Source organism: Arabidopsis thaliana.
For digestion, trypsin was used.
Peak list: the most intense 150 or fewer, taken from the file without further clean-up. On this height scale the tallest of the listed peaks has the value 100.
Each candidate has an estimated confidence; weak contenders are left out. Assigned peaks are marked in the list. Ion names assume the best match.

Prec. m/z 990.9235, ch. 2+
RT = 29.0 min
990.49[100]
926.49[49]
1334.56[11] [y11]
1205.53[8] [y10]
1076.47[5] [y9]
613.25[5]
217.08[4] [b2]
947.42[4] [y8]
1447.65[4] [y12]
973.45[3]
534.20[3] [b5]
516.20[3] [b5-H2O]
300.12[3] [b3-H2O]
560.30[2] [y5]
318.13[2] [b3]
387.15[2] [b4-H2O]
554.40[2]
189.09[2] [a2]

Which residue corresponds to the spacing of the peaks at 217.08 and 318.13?
The residue mass of threonine (T) is 101.05, which matches the gap of 101.05.

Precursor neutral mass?
Using (m/z − 1.00728) × 2, the mass is 1979.832 Da.

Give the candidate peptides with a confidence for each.
1. SETSEIEEEEEEGNELK, probability 99%

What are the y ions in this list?
y5, y8, y9, y10, y11 and y12.